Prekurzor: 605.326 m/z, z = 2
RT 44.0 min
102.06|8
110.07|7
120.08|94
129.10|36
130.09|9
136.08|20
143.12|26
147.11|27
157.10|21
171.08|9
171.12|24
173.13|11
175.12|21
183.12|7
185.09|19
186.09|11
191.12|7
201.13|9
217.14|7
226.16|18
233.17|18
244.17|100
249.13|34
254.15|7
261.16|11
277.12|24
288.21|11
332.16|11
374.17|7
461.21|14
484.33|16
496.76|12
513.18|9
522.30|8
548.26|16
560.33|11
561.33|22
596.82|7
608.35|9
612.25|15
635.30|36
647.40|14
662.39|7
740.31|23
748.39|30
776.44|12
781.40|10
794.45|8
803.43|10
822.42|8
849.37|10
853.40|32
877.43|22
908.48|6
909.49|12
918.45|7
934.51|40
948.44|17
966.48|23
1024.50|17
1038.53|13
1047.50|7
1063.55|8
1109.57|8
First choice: N[Deamidated]MEHVQIIPK
Match confidence: very high
Next best: none
PTMs: deamidation on N1
Chemical formula: C53H88N14O16S
Intensity explained: 28%
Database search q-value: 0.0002
Source protein: Pyruvate kinase (pyk, A0AB35G0F5)
Protein positions: 212-221
Species: Leuconostoc gelidum
Neutral mass: 1208.637 Da
Residues whose order the peaks leave open: N1-H4
Peak identities:
mz,ion
147.11,y1
244.17,y2
513.18,b4
612.25,b5
740.31,b6
853.40,b7
966.48,b8
129.10,y1-H2O
130.09,y1-NH3
226.16,y2-H2O
596.82,p-NH3++
102.06,immonium E
110.07,immonium H

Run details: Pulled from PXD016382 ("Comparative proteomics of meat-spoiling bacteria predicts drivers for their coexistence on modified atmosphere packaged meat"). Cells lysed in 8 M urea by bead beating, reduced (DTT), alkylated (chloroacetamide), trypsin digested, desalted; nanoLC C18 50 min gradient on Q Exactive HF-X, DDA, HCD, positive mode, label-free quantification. Sample details: material: bacterial cells; medium: meat simulation medium; time: exponential growth phase. For digestion, trypsin was used. These are HCD spectra acquired on Q Exactive HF-X.